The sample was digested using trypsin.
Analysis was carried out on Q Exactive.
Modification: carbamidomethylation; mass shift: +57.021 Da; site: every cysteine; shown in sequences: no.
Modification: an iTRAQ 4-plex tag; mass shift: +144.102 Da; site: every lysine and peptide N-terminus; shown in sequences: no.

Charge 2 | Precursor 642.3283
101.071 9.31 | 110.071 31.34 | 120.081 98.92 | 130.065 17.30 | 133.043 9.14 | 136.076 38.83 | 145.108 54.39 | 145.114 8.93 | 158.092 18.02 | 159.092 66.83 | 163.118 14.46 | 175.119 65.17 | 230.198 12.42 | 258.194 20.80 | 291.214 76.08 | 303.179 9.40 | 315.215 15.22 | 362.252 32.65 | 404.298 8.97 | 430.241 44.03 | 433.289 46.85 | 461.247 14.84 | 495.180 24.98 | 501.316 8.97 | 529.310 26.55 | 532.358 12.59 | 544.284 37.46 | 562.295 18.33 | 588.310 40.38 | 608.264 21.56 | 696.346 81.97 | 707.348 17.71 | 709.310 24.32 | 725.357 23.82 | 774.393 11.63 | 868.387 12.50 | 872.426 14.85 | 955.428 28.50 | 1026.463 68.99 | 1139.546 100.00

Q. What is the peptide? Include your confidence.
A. LASGDWFTSR
How sure: 99%

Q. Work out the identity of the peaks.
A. Imm-F = 120.081; intact tag = 145.108; y1-NH3+ = 158.092; Imm-W = 159.092; y1+ = 175.119; a1+ = 230.198; b1+ = 258.194; b5+ = 588.310; y5+ = 696.346; b6+ = 774.393; y7+ = 868.387; y8+ = 955.428; y9+ = 1026.463

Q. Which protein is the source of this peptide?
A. Serine/threonine-protein phosphatase 2A 65 kDa regulatory subunit A beta isoform (Ppp2r1b, Q7TNP2), residues 147 to 156.

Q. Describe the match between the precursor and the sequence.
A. Calc. m/z 642.3287, error -0.6 ppm.